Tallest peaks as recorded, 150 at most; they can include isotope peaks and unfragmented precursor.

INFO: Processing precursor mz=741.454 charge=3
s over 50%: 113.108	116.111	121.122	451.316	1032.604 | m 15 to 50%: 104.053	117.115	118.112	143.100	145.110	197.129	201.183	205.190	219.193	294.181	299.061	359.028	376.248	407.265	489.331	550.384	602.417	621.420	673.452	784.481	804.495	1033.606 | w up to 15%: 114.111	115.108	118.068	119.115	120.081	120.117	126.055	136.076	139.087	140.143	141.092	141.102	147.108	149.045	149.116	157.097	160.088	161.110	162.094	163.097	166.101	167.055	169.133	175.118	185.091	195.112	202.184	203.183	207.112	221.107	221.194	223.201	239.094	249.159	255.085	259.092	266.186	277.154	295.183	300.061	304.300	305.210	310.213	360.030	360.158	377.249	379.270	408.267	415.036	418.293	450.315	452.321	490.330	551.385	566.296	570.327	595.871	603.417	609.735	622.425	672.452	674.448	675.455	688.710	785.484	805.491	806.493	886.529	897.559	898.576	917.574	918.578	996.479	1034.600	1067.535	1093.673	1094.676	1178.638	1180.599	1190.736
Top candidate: (+304.21)-AILAMLDPPVIYAVK(+304.21) (very strong)
Modified residues: an iTRAQ 8-plex tag on the N-terminus and an iTRAQ 8-plex tag on K15
Cleavages seen: 12 of 14
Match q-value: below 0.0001
Taxon: Acanthochromis polyacanthus
Neutral mass: 2221.340 Da
Order not shown by the fragments: P8-V10
Peak labels: 116.111 (reporter), 1032.604 (b7), 121.122 (reporter), 451.316 (y1), 113.108 (reporter), 673.452 (b4), 294.181 (int(PPV)), 376.248 (b1), 1033.606 (b7 isotope), 489.331 (b2), 784.481 (y4), 550.384 (y2), 621.420 (y3), 602.417 (b3), 117.115 (reporter), 118.112 (reporter), 804.495 (b5), 104.053 (imm M), 407.265 (int(PPVI)), 197.129 (int(PV)), 169.133 (int(PV-CO)), 305.210 (whole tag), 136.076 (imm Y), 917.574 (b6), 785.484 (y4 isotope), 897.559 (y5), 805.491 (b5 isotope), 119.115 (reporter), 114.111 (reporter), 295.183 (int(PPV) isotope), 622.425 (y3 isotope), 551.385 (y2 isotope), 603.417 (b3 isotope), 452.321 (y1 isotope), 918.578 (b6 isotope), 115.108 (reporter), 1190.736 (y8), 249.159 (int(IY-CO)), 277.154 (int(IY)), 310.213 (int(PVI)), 595.871 (y8++), 408.267 (int(PPVI) isotope), 570.327 (int(PPVIY)), 195.112 (int(PP)), 360.158 (int(MLD)), 806.493 (b5 2nd isotope), 377.249 (b1 isotope), 120.117 (reporter)

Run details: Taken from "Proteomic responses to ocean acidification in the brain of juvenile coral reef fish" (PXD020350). The sample is from Acanthochromis polyacanthus. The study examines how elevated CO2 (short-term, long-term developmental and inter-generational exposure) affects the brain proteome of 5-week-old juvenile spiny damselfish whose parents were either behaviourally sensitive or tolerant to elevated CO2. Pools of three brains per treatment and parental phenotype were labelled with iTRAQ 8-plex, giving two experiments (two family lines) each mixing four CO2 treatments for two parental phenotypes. Conditions of this sample: material: whole brain; time: juvenile, 5 weeks old; extract: protein, tryptic peptides, SCX fractionated; mixed channels: control and elevated CO2 (short-term, long-term, inter-generational) for sensitive and tolerant parental phenotypes. Proteins were proteolysed with trypsin. Recorded on Q Exactive HF.